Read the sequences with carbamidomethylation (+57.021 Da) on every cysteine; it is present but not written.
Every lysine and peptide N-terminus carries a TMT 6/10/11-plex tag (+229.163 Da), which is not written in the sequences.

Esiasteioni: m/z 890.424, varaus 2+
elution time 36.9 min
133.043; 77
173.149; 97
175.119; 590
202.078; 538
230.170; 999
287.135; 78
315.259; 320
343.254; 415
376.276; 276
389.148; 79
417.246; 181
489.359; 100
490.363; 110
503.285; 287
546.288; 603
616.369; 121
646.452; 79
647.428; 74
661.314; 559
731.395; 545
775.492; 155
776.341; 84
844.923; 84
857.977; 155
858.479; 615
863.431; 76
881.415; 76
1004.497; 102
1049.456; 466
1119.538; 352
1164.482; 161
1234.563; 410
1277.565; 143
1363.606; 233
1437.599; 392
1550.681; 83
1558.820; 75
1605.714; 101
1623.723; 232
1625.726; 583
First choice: ICLDCIDDELER, high, 99%
Calculated monoisotopic mass: 1778.8382 Da
Share of listed intensity explained: 67%
Bond coverage: 9 of 11
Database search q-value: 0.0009
Order taken from the database: C5-I6, L10-E11
Assignments: 230.170 = intact tag; 546.288 = y4; 175.119 = y1; 661.314 = y5; 731.395 = b4; 1049.456 = y8; 343.254 = b1; 1234.563 = b8; 1437.599 = y11; 1119.538 = b7; 315.259 = a1; 503.285 = b2; 1363.606 = b9; 417.246 = y3; 1164.482 = y9; 1277.565 = y10; 616.369 = b3; 776.341 = y6; 389.148 = internal-CLD; 287.135 = y2-NH3; 133.043 = immonium C(cam); 881.415 = precursor-H2O²⁺

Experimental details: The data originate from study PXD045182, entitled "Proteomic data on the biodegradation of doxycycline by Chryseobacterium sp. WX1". Sample origin: Chryseobacterium sp. P567. Recorded for this sample: strain: WX1; material: cells; time: 24 h; medium: doxycycline degradation medium. The peptides come from proteins digested with trypsin. MS2 spectra: HCD, acquired on Orbitrap Exploris 480.